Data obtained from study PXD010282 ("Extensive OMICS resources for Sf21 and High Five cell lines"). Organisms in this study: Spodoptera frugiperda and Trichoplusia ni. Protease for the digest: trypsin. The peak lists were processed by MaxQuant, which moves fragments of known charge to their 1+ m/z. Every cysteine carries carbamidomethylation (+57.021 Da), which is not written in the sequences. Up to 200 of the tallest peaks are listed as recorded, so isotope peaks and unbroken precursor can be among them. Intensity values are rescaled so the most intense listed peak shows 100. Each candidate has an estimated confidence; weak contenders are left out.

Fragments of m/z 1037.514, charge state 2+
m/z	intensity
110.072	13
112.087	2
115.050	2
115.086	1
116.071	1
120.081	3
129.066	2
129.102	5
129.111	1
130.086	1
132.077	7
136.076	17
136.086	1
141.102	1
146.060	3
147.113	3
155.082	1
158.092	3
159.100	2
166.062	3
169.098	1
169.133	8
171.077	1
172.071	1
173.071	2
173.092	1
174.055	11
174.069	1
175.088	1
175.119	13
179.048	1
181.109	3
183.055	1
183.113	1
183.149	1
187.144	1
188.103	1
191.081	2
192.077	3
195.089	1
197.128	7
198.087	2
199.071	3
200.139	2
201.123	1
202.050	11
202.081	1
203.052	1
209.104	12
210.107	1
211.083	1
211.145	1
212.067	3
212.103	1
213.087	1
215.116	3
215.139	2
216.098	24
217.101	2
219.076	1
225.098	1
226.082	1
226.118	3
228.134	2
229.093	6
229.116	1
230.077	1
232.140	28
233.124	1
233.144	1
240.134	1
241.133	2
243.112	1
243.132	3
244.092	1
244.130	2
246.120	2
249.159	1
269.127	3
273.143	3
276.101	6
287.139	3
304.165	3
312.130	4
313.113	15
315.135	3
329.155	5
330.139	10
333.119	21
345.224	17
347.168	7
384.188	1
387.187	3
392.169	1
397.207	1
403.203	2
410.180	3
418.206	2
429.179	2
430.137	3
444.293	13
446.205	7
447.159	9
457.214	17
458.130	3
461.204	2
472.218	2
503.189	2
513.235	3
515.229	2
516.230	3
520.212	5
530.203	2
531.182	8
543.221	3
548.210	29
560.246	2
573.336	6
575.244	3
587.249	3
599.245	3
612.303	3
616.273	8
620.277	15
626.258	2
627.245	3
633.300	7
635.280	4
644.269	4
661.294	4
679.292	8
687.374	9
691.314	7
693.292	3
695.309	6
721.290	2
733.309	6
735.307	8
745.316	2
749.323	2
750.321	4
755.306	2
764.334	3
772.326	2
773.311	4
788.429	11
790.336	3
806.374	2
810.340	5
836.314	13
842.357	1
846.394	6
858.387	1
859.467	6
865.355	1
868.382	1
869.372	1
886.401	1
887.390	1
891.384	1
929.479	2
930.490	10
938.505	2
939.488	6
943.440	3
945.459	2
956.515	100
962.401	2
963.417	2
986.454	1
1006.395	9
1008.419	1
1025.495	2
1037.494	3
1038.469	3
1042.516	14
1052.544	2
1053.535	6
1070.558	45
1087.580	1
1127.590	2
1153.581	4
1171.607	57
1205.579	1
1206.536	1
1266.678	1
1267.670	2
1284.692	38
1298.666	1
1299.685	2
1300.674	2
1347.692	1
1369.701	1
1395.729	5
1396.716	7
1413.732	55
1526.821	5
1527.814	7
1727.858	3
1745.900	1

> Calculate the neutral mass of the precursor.
The calculation (m/z − 1.00728) × 2 returns 2073.013 Da.

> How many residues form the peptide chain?
Length: 18 residues.

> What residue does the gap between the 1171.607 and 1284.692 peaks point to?
The gap amounts to 113.085; the matching residue is leucine or isoleucine (L/I) at residue mass 113.084.

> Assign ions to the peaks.
956.52 -> y9 | 1171.61 -> y11 | 1413.73 -> y13 | 1070.56 -> y10 | 1284.69 -> y12 | 548.21 -> b4 | 232.14 -> y2 | 216.10 -> b2 | 333.12 -> internal-NW(diox) | 345.22 -> y3 | 313.11 -> b3-NH3 | 175.12 -> y1 | 444.29 -> y4 | 788.43 -> y7 | 330.14 -> b3 | 447.16 -> internal-NNW(diox) | 687.37 -> y6 | 531.18 -> b4-NH3 | 1396.72 -> y13-NH3 | 633.30 -> a5 | 197.13 -> internal-LT-H2O | 446.21 -> internal-NW(diox)I | 1527.81 -> y14 13C | 939.49 -> y9-NH3 | 229.09 -> internal-NN | 859.47 -> y8 | 1053.54 -> y10-NH3 | 573.34 -> y5 | 1526.82 -> y14 | 1395.73 -> y13-H2O | 520.21 -> a4 | 644.27 -> b5-NH3 | 661.29 -> b5 | 312.13 -> b3-H2O | 773.31 -> b6-NH3 | 612.30 -> internal-PATNEV | 215.12 -> y2-NH3 | 158.09 -> y1-NH3 | 1727.86 -> y15-NH3 | 790.34 -> b6 | 243.13 -> internal-IE | 575.24 -> internal-NW(diox)IE | 199.07 -> b2-NH3 | 215.14 -> internal-LT | 461.20 -> internal-W(diox)IE | 217.10 -> b2 13C | 530.20 -> b4-H2O | 1052.54 -> y10-H2O | 772.33 -> b6-H2O | 560.25 -> internal-NNW(diox)I | 1267.67 -> y12-NH3 | 198.09 -> b2-H2O | 938.51 -> y9-H2O | 112.09 -> R-NH3 immonium | 886.40 -> b7-NH3 | 384.19 -> internal-TNPA | 233.14 -> y2 13C | 212.10 -> internal-NP | 986.45 -> b8-H2O | 244.09 -> internal-NE | 141.10 -> internal-PA-CO | 169.10 -> internal-PA | 1266.68 -> y12-H2O | 187.14 -> internal-LT-CO | 173.09 -> internal-AT | 155.08 -> internal-AT-H2O | 226.08 -> internal-NE-H2O | 188.10 -> a2

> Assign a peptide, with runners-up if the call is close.
TNNW(diox)IELTNPATNEVIGR, probability 90%

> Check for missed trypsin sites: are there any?
There are none.

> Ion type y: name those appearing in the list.
y1, y2, y3, y4, y5, y6, y7, y8, y9, y10, y11, y12, y13 and y14.

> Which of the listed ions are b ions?
b2, b3, b4, b5 and b6.